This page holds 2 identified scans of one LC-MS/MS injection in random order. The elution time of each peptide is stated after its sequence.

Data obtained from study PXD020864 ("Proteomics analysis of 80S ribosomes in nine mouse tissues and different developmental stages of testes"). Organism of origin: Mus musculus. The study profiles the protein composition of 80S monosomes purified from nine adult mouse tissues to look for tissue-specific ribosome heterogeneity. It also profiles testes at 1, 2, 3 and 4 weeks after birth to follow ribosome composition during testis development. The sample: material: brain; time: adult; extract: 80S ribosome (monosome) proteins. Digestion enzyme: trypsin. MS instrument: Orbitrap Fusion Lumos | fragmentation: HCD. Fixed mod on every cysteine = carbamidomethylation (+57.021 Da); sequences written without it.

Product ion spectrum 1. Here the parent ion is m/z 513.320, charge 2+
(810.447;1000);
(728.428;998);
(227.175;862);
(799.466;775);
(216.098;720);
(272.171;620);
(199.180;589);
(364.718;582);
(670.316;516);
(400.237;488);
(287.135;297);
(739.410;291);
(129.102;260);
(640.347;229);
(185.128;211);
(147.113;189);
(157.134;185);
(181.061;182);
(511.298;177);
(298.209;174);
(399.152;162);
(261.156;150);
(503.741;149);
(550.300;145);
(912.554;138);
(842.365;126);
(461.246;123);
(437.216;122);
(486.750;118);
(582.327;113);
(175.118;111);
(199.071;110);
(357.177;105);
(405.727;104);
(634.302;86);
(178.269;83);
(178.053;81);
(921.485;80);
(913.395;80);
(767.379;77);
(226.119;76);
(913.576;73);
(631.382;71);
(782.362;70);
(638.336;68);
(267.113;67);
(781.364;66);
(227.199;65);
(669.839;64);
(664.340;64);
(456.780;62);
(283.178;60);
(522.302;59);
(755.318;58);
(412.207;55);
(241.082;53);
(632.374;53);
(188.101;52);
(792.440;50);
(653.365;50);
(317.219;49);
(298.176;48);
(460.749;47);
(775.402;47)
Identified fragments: 147.11: y1 +K | 317.22: y3 +GI | 631.38: y6 +GKE | 728.43: y7 +P | 364.72: y7++ | 799.47: y8 +A | 400.24: y8++ | 912.55: y9 +L | 456.78: y9++ | 227.18: b2 +IL | 298.21: b3 +A | 129.10: y1-H2O | 199.18: a2 | 226.12: int(APG) | 283.18: int(PGK) | 582.33: int(PGKEGI)
Ranking:
  ILAPGKEGIK, probability 0.99
Probably co-isolated: LAGDPGEDPR, 2+, precursor 513.75. Ions: 175.12: y1 | 185.13: b2 | 272.17: y2 | 357.18: b4 | 670.32: y6 | 755.32: b8 | 842.37: y8 | 913.40: y9
tR = 16.6 min

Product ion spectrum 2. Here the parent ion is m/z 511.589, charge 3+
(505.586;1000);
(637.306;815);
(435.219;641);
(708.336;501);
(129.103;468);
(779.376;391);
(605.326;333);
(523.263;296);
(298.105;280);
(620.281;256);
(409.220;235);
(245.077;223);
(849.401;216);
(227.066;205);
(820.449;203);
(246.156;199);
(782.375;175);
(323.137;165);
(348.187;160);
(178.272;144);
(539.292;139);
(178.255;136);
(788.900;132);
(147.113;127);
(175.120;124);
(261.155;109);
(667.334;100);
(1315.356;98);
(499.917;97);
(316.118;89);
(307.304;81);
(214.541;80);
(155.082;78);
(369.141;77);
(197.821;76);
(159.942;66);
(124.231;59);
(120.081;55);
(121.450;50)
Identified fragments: 147.11: y1 +K | 261.16: y3 +GG | 348.19: y4 +S | 435.22: y5 +S | 605.33: y7 +GI | 849.40: y9 +DE | 667.33: y13++ | 129.10: y1-H2O | 782.38: b7-NH3 | 505.59: p-H2O+++
Ranking:
  QAEKVQDEGISSGGK, probability 0.99
Probably co-isolated: EDAANNYAR, 2+, precursor 512.23. Ions: 175.12: y1 | 245.08: b2 | 246.16: y2 | 409.22: y3 | 523.26: y4 | 637.31: y5 | 779.38: y7
tR = 11.5 min